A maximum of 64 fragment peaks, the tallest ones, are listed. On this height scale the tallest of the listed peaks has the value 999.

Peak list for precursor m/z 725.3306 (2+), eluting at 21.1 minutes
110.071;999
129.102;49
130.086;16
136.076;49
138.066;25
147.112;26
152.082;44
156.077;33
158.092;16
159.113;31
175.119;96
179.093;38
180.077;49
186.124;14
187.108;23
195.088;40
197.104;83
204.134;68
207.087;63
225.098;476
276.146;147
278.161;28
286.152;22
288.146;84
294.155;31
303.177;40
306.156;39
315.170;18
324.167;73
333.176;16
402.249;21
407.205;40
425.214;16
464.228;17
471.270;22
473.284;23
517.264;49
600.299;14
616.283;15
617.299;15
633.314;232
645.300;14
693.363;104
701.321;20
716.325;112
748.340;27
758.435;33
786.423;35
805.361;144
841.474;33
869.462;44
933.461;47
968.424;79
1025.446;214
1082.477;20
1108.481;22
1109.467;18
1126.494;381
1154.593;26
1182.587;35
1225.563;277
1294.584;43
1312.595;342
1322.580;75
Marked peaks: 175.119 [y1], 303.177 [y3], 402.249 [y4], 473.284 [y5], 633.314 [y6], 748.340 [y7], 805.361 [y8], 968.424 [y9], 1025.446 [y10], 1126.494 [y11], 1225.563 [y12], 1312.595 [y13], 225.098 [b2], 324.167 [b3], 425.214 [b4], 645.300 [b6], 158.092 [y1-NH3], 286.152 [y3-NH3], 616.283 [y6-NH3], 1108.481 [y11-H2O], 1109.467 [y11-NH3], 1294.584 [y13-H2O], 207.087 [b2-H2O], 306.156 [b3-H2O], 407.205 [b4-H2O], 464.228 [b5-H2O], 197.104 [a2], 716.325 [precursor-H2O^2], 159.113 [int SV-CO], 187.108 [int SV], 110.071 [H immonium], 136.076 [Y immonium]
ID: HSVTGYGDC[+57.0215]AVGAR
Reliability: confident, 99%
Modified residues: carbamidomethylation on C9
Formula: C59H92N20O21S
Calculated monoisotopic mass: 1448.6467 Da
Mass error: -0.0 ppm
Intensity explained: 76%
Backbone bonds with an ion: 12 of 13
From protein: LIM domain-containing protein ajuba (AJUBA, Q96IF1)
Residues: 262-275
Stretches of unproven order: G12-A13
Probable second peptide in the scan: ISNRPAFM[+15.9949]PSEGK (2+, m/z 725.36): 147.112 [y1], 204.134 [y2], 333.176 [y3], 471.270 [b4], 517.264 [y5], 786.423 [b7], 933.461 [b8]

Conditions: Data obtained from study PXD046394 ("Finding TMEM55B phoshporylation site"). Origin (species): Homo sapiens. Recorded for this sample: strain: U2OS; material: cells; genotype: TMEM55B wild type-GFP expression (adenovirus); treatment: sodium arsenite; dose: 300 µM; time: 2 h; extract: GFP pull-down, gel band, chymotrypsin digest. MS2 spectra: HCD, acquired on Orbitrap Fusion Lumos.